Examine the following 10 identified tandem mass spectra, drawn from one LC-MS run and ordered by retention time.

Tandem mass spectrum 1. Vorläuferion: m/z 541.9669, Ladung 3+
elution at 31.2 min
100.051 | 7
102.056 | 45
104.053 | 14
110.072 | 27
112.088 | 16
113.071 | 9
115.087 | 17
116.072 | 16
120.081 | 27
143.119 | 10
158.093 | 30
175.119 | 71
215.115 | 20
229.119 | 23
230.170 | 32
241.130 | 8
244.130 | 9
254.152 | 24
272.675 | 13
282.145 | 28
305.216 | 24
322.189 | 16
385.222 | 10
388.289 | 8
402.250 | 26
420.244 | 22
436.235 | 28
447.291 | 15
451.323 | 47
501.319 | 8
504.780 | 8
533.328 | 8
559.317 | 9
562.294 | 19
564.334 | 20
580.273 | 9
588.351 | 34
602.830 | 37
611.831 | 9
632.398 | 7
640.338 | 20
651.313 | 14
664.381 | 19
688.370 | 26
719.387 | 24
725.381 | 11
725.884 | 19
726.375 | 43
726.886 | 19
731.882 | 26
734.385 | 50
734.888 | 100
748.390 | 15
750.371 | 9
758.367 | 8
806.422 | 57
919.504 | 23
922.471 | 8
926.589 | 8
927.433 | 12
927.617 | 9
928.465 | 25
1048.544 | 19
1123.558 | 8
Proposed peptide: [+304.2071]-DREISMSVGLGR (prob. 0.99)
Peaks accounted for: [(175.119, "y1+"), (806.422, "y8+"), (102.056, "E immonium"), (602.830, "y11++"), (588.351, "y6+"), (158.093, "y1-NH3+"), (688.370, "b3-NH3+"), (402.250, "y4+"), (305.216, "intact tag"), (719.387, "y7+"), (919.504, "y9+"), (420.244, "b1+"), (640.338, "b9++"), (215.115, "y2-NH3+"), (1048.544, "y10+"), (725.884, "b11++ M+1"), (562.294, "b7++"), (112.088, "R-NH3 immonium"), (104.053, "M immonium"), (725.381, "b11++"), (385.222, "y4-NH3+"), (559.317, "b2-NH3+"), (244.130, "internal-SVG"), (611.831, "b8++"), (1123.558, "b7+"), (501.319, "y5+")]

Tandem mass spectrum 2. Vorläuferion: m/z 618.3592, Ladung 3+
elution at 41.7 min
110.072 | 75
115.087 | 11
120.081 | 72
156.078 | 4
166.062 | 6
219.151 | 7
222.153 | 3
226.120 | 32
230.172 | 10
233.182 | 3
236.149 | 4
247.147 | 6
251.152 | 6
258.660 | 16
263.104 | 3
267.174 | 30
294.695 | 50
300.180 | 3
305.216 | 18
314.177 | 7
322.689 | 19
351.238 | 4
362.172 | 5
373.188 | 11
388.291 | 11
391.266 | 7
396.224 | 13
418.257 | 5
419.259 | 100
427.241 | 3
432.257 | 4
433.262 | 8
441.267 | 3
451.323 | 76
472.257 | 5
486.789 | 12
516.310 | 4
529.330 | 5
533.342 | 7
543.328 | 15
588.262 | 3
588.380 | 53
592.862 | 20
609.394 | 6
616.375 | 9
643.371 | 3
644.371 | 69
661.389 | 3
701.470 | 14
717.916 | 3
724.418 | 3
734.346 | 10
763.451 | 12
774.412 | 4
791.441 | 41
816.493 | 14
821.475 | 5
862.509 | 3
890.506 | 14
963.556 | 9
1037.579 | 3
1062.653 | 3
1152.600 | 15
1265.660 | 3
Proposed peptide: [+304.2071]-NPQFVFDIHK[+304.2071] (prob. 0.99)
Peaks accounted for: [(419.259, "b1+"), (451.323, "y1+"), (110.072, "H immonium"), (120.081, "F immonium"), (644.371, "b3+"), (588.380, "y2+"), (294.695, "y2++"), (791.441, "b4+"), (226.120, "internal-PQ"), (305.216, "intact tag"), (1152.600, "b7+"), (816.493, "y4+"), (701.470, "y3+"), (890.506, "b5+"), (763.451, "a4+"), (373.188, "internal-PQF"), (963.556, "y5+"), (616.375, "a3+"), (219.151, "internal-FV-CO"), (391.266, "a1+"), (247.147, "internal-FV"), (251.152, "internal-IH"), (362.172, "internal-VFD"), (472.257, "internal-PQFV"), (774.412, "b4-NH3+"), (516.310, "b2+"), (351.238, "y3++"), (717.916, "y9++"), (263.104, "internal-FD"), (862.509, "a5+"), (1037.579, "b6+")]

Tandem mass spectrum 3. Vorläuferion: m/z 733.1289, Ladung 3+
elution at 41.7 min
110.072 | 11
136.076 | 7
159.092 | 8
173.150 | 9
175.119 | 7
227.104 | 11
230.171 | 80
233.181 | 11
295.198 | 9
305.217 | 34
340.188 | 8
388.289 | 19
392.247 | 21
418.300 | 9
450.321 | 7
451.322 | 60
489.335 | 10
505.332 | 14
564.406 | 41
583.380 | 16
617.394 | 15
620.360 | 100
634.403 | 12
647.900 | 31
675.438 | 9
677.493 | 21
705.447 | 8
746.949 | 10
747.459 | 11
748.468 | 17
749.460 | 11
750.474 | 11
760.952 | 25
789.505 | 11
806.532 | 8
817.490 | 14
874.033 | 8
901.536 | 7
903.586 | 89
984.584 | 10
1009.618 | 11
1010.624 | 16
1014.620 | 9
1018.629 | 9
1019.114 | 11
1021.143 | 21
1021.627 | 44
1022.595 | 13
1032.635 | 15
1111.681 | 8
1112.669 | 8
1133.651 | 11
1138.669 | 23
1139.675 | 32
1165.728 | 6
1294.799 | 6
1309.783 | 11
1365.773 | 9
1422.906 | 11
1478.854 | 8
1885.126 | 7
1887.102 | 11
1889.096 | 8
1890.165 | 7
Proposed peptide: [+304.2071]-SLDIK[+304.2071]EPEILK[+304.2071] (prob. 0.99)
Peaks accounted for: [(620.360, "b3+"), (903.586, "y5+"), (451.322, "y1+"), (564.406, "y2+"), (305.217, "intact tag"), (647.900, "b6++"), (760.952, "b8++"), (392.247, "b1+"), (677.493, "y3+"), (583.380, "b5++"), (1032.635, "y6+"), (505.332, "b2+"), (817.490, "b9++"), (789.505, "y8++"), (227.104, "internal-EP"), (675.438, "internal-IK[+304.2071]E"), (1014.620, "y6-H2O+"), (874.033, "b10++"), (806.532, "y4+"), (340.188, "internal-PEI"), (1294.799, "b6+")]

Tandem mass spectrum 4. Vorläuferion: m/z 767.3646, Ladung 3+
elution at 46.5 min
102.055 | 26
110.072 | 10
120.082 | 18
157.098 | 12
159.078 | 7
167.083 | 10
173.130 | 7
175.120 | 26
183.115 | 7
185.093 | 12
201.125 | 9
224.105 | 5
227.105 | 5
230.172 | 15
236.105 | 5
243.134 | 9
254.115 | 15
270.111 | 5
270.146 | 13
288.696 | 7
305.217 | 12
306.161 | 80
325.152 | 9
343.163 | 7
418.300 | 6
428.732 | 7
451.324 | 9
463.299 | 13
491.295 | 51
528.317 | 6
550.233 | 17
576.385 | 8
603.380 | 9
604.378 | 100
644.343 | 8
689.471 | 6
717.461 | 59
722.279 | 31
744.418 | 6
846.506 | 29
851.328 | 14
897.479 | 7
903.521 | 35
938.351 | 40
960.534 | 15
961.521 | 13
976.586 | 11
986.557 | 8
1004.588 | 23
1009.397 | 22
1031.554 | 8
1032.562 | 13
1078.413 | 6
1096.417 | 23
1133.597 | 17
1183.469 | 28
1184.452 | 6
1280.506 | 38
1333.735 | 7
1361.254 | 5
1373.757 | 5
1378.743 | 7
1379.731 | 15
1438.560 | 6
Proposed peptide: [+304.2071]-WLLEGTP[+15.9949]SSASEGDEDMR (prob. 0.99)
Peaks accounted for: [(604.378, "b2+"), (306.161, "y2+"), (717.461, "b3+"), (491.295, "b1+"), (938.351, "y8+"), (903.521, "b5+"), (722.279, "y6+"), (846.506, "b4+"), (1183.469, "y11+"), (175.120, "y1+"), (102.055, "E immonium"), (1096.417, "y10+"), (1004.588, "b6+"), (1009.397, "y9+"), (550.233, "y4+"), (851.328, "y7+"), (463.299, "a1+"), (305.217, "intact tag"), (976.586, "a6+"), (243.134, "internal-LE"), (576.385, "a2+"), (986.557, "b6-H2O+"), (159.078, "internal-GT"), (689.471, "a3+"), (1078.413, "y10-H2O+")]

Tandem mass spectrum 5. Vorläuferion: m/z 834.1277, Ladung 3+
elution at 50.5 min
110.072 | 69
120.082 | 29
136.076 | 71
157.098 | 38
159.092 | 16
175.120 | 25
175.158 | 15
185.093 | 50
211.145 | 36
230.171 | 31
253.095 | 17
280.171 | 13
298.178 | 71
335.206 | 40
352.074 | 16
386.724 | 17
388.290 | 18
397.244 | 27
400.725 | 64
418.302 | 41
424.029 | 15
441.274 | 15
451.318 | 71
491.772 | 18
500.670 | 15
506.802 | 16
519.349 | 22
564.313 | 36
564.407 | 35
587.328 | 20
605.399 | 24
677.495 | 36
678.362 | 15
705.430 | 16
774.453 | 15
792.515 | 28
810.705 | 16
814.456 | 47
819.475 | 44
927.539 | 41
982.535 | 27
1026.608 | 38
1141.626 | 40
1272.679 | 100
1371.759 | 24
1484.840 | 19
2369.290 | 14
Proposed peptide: [+304.2071]-LTWNYAANFGEHDLLK[+304.2071] (prob. 0.99)
Peaks accounted for: [(451.318, "y1+"), (136.076, "Y immonium"), (110.072, "H immonium"), (819.475, "b4+"), (418.302, "b1+"), (677.495, "y3+"), (564.407, "y2+"), (120.082, "F immonium"), (792.515, "y4+"), (982.535, "b5+"), (519.349, "b2+"), (159.092, "W immonium"), (705.430, "b3+")]

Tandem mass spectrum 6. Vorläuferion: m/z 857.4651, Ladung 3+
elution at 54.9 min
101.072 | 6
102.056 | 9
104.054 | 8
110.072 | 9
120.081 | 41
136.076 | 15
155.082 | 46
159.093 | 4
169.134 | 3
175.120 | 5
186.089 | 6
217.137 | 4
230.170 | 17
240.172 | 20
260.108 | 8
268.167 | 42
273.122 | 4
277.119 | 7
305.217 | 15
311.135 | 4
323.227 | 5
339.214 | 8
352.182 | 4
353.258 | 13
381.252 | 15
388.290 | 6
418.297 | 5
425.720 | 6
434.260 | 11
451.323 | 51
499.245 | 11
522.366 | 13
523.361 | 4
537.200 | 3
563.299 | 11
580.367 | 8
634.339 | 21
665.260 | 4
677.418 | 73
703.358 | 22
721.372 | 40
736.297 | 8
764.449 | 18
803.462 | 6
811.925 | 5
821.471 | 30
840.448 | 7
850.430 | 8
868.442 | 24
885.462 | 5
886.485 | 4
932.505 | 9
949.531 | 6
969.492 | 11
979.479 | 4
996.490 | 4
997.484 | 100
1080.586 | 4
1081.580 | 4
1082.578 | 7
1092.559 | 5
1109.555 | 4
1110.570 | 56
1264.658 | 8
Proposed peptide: [+304.2071]-EEASFELPGLLMQGSPEK[+304.2071] (prob. 0.99)
Peaks accounted for: [(997.484, "b6+"), (677.418, "y3+"), (1110.570, "b7+"), (451.323, "y1+"), (155.082, "internal-PG"), (268.167, "internal-LPG"), (120.081, "F immonium"), (721.372, "b4+"), (821.471, "y5+"), (868.442, "b5+"), (703.358, "b4-H2O+"), (634.339, "b3+"), (764.449, "y4+"), (305.217, "intact tag"), (381.252, "internal-LPGL"), (563.299, "b2+"), (434.260, "b1+"), (969.492, "a6+"), (102.056, "E immonium"), (932.505, "y6-NH3+"), (580.367, "y2+"), (260.108, "internal-MQ"), (104.054, "M immonium"), (339.214, "y3++"), (850.430, "b5-H2O+"), (277.119, "internal-FE"), (840.448, "a5+"), (1082.578, "a7+"), (186.089, "internal-QG"), (803.462, "y5-H2O+"), (101.072, "Q immonium"), (949.531, "y6+"), (1092.559, "b7-H2O+"), (979.479, "b6-H2O+"), (273.122, "internal-QGS")]

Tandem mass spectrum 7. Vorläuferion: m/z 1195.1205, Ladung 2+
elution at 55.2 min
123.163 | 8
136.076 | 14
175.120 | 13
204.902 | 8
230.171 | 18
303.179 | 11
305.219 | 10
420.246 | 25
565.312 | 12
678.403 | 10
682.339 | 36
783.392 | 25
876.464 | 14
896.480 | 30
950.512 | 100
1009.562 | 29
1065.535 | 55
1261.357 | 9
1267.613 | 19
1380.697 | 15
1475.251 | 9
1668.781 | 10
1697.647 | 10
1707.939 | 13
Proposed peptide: [+304.2071]-DFDTLLLSDDGNTLYVGAR (prob. 0.99)
Peaks accounted for: [(950.512, "y9+"), (1065.535, "y10+"), (682.339, "b3+"), (896.480, "b5+"), (1009.562, "b6+"), (420.246, "b1+"), (783.392, "b4+"), (1267.613, "y12+"), (1380.697, "y13+"), (876.464, "y8-NH3+"), (136.076, "Y immonium"), (175.120, "y1+"), (1707.939, "y16+"), (565.312, "y5+"), (303.179, "y3+"), (678.403, "y6+"), (305.219, "intact tag")]

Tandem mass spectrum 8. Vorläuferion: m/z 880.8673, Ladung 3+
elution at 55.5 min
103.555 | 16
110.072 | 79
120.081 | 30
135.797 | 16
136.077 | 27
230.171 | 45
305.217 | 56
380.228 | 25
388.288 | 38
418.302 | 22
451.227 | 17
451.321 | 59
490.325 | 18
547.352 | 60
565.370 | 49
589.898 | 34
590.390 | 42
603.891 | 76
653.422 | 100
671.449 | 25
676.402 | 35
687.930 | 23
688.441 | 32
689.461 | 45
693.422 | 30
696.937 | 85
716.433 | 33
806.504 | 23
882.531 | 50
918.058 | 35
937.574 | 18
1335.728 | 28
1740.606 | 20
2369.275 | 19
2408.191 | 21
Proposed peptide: [+304.2071]-LK[+304.2071]ENLVSLEEALQNK[+304.2071] (prob. 0.99)
Peaks accounted for: [(653.422, "b6++"), (696.937, "b7++"), (603.891, "b5++"), (547.352, "b4++"), (451.321, "y1+"), (305.217, "intact tag"), (882.531, "b10++"), (565.370, "y2+"), (676.402, "y3-NH3+"), (918.058, "b11++"), (693.422, "y3+"), (1335.728, "y9+"), (806.504, "y4+"), (687.930, "b7-H2O++"), (418.302, "b1+"), (490.325, "b3++")]

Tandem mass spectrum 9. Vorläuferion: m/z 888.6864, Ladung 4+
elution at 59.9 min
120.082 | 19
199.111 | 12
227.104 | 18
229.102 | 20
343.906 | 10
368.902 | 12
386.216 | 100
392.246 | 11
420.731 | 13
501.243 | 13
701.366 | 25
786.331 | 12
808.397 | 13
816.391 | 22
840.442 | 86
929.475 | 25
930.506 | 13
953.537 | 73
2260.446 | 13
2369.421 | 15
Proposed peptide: [+304.2071]-SLGYDLPMVEEGEPDPEFEAILDTVDPNR (prob. 0.90)
Peaks accounted for: [(386.216, "y3+"), (840.442, "b5+"), (953.537, "b6+"), (701.366, "y6+"), (929.475, "y8+"), (816.391, "y7+"), (229.102, "internal-PM"), (120.082, "F immonium"), (227.104, "internal-EP"), (808.397, "y14++"), (501.243, "y4+"), (392.246, "b1+")]

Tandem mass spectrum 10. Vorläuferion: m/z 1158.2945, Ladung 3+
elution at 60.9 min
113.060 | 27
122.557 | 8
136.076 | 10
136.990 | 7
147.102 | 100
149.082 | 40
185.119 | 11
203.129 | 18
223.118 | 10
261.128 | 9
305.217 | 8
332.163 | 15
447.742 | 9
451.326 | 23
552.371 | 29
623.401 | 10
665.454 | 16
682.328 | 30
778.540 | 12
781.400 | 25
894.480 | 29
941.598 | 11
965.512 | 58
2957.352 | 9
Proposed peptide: [+304.2071]-MMDVLAPYAYGQSLAGAGGGGFLYLLTK[+304.2071] (prob. 0.90)
Peaks accounted for: [(965.512, "b6+"), (682.328, "b3+"), (894.480, "b5+"), (552.371, "y2+"), (781.400, "b4+"), (451.326, "y1+"), (665.454, "y3+"), (332.163, "internal-APY"), (778.540, "y4+"), (941.598, "y5+"), (136.076, "Y immonium"), (305.217, "intact tag")]

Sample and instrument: Sample origin: Mus musculus. Conditions of this sample: material: medial prefrontal cortex. For digestion, trypsin was used. The measurements were made on Orbitrap Fusion Lumos.